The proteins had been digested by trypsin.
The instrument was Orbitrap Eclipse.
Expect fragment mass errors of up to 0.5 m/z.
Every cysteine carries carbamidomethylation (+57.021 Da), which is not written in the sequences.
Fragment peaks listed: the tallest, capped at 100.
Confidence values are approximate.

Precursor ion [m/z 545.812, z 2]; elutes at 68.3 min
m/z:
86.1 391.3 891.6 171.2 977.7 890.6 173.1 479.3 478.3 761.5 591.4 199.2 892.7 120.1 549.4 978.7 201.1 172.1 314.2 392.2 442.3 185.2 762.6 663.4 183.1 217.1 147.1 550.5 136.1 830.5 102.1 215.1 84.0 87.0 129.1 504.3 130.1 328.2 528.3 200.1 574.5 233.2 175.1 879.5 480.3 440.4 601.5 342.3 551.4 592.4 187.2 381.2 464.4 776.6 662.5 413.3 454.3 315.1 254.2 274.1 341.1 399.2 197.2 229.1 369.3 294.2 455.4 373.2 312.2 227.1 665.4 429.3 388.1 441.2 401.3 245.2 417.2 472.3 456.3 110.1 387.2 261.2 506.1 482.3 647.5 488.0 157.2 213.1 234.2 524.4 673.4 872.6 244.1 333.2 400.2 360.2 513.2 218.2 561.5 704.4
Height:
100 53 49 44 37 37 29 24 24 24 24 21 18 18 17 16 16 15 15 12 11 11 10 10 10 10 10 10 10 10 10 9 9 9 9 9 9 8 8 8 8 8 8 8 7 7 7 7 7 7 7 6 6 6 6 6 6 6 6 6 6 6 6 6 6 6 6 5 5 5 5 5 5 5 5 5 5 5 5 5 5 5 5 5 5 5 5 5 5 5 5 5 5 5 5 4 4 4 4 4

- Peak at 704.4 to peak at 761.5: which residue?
  gap=57.1; residue=glycine (G); residue mass=57.0

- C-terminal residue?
  The residue is lysine (K).

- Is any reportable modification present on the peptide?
  No modifications to list.

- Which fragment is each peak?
  m/z 391.3: y3
m/z 977.7: y9
m/z 890.6: y8
m/z 173.1: a2
m/z 761.5: y7
m/z 591.4: y5
m/z 120.1: F immonium
m/z 978.7: y9 M+1
m/z 201.1: b2
m/z 392.2: y3 M+1
m/z 762.6: y7 M+1
m/z 183.1: b2-H2O
m/z 147.1: y1
m/z 129.1: y1-H2O
m/z 504.3: y4
m/z 592.4: y5 M+1
m/z 369.3: b4-H2O
m/z 294.2: y2
m/z 373.2: y3-H2O
m/z 312.2: b3-H2O
m/z 472.3: a5
m/z 387.2: b4
m/z 482.3: b5-H2O
m/z 872.6: y8-H2O
m/z 704.4: y6

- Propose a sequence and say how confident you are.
  ISEGISLPFK (prob. 99%)

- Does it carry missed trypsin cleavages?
  It has none.

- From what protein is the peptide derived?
  Adaptor complexes medium subunit family protein (TGME49_230920, A0A125YFX8), residues 443 to 452.

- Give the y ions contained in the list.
  y1, y2, y3, y4, y5, y6, y7, y8 and y9.